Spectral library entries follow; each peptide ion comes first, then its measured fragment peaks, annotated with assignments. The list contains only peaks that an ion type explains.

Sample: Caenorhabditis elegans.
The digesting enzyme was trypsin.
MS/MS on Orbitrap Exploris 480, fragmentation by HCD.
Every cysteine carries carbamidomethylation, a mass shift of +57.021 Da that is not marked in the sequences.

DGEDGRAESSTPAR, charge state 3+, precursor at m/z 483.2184
145.0600|0.180 a2
155.0444|0.026 b2-H2O
159.0758|0.071 internal GE-CO
172.1073|0.106 y3²⁺
173.0547|0.270 b2
175.1175|0.151 y1
187.0703|0.083 internal GE
284.0857|0.056 b3-H2O
302.0980|0.087 b3
326.1824|0.037 y3-NH3
343.2070|0.447 y3
444.2563|0.092 y4
516.2620|0.571 y10²⁺
531.2870|0.106 y5
564.7715|0.057 y11-H2O²⁺
565.2696|0.061 y11-H2O²⁺ M+1
573.7744|1.000 y11²⁺
618.3161|0.170 y6
629.2946|0.127 y12-H2O²⁺
638.2961|0.405 y12²⁺
658.2944|0.043 y13-NH3²⁺
666.8050|0.146 y13²⁺
667.3058|0.177 y13²⁺ M+1
818.3976|0.050 y8
Match confidence: 99%

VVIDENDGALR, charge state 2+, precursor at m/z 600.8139
171.1484|0.877 a2
175.1185|0.116 y1
185.1642|0.105 internal VI-CO
199.1432|0.652 b2
201.1225|0.070 internal ID-CO
213.1599|0.037 internal VI
229.1167|0.072 internal ID
312.2258|0.031 b3
328.1854|0.029 internal VID
416.2572|0.146 y4
501.7383|0.033 y9²⁺
531.2833|0.039 y5
591.8056|0.061 p-H2O²⁺
645.3259|0.154 y6
774.3647|0.279 y7
871.3910|0.039 y8-H2O
889.3963|0.782 y8
984.4592|0.037 y9-H2O
1002.4782|1.000 y9
1101.5437|0.077 y10
Match confidence: 99%

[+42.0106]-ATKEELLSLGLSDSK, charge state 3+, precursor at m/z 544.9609
129.1016|0.205 y1-H2O
143.1169|0.079 internal LG-CO
147.1123|0.116 y1
171.1119|0.103 internal LG
173.1274|0.272 internal LS-CO
183.1127|0.056 internal LS-H2O
201.1225|0.148 internal LS
203.0642|0.054 internal SD
216.1343|0.068 y2-H2O
230.1488|0.055 internal TK
234.1440|0.349 y2
258.1429|0.063 internal KE
349.1705|0.106 y3
360.1956|0.038 y7²⁺
373.1699|0.038 internal GLSD
418.1979|0.038 y4-H2O
436.1982|0.251 y4
448.7391|0.062 b8-H2O²⁺
457.7423|0.076 b8²⁺
500.2681|0.068 internal KEEL
531.2802|0.039 y5-H2O
549.2836|0.180 y5
588.2963|0.051 y6-H2O
601.2833|0.293 b5
606.3058|1.000 y6
686.3687|0.083 a6
696.3577|0.082 b6-H2O
700.3810|0.037 b13²⁺
701.3817|0.053 y7-H2O
714.3668|0.328 b6
719.3884|0.246 y7
806.4186|0.400 y8
827.4487|0.123 b7
896.4725|0.088 b8-H2O
914.4816|0.082 b8
Match confidence: 99%

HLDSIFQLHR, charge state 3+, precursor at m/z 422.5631
120.0800|1.000 imm(F)
156.5916|0.039 y2²⁺
158.0918|0.023 y1-NH3
173.1279|0.024 internal SI-CO
175.1180|0.324 y1
201.1225|0.024 internal SI
213.1337|0.034 y3²⁺
223.1533|0.097 a2
251.1490|0.224 b2
268.6487|0.072 y4-NH3²⁺
276.1318|0.032 internal FQ
295.1510|0.019 y2-NH3
298.1377|0.029 internal LDS-H2O
312.1756|0.219 y2
316.1502|0.029 internal LDS
348.1644|0.052 b3-H2O
350.6972|0.055 y5²⁺
366.1751|0.088 b3
408.2336|0.024 y3-NH3
425.2607|0.355 y3
435.1936|0.123 b4-H2O
453.2073|0.285 b4
535.3079|0.033 y4-H2O
536.2913|0.200 y4-NH3
538.2970|0.092 a5
548.2783|0.255 b5-H2O
553.3169|0.333 y4
566.2897|0.206 b5
683.3588|0.052 y5-NH3
685.3672|0.043 a6
700.3851|0.222 y5
713.3533|0.066 b6
841.4158|0.031 b7
Match confidence: 99%

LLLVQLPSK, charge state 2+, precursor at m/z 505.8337
129.1013|0.077 y1-H2O
147.1113|0.069 y1
185.1638|0.109 internal LV-CO
199.1795|1.000 a2
213.1590|0.064 internal LV
227.1743|0.614 b2
228.1330|0.059 internal VQ
234.1441|0.058 y2
242.1486|0.025 internal QL
313.1852|0.043 y3-H2O
331.1956|0.587 y3
340.2578|0.076 b3
341.2165|0.248 internal LVQ
444.2799|0.135 y4
454.2994|0.082 internal LLVQ
554.3235|0.052 y5-H2O
555.3107|0.103 y5-NH3
567.3879|0.018 b5
572.3369|0.211 y5
671.4043|0.406 y6
784.4882|0.835 y7
897.5760|0.112 y8
Match confidence: 99%

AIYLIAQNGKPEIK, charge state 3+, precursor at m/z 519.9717
129.1016|0.322 y1-H2O
130.0854|0.124 y1-NH3
136.0750|0.880 imm(Y)
147.1120|0.268 y1
157.1327|1.000 a2
185.1273|0.343 b2
260.1953|0.230 y2
300.1638|0.061 internal NGK
348.1903|0.157 b3
390.2364|0.089 internal IYL
448.7461|0.103 y8-NH3²⁺
457.2556|0.070 y8²⁺
486.2941|0.215 y4
492.7741|0.276 y9²⁺
549.3188|0.345 y10²⁺
605.8569|0.146 y11²⁺
671.4066|0.092 y6
687.3931|0.145 y12²⁺
785.4515|0.175 y7
896.4846|0.097 y8-NH3
913.5051|0.095 y8
984.5460|0.296 y9
1097.6262|0.113 y10
Match confidence: 99%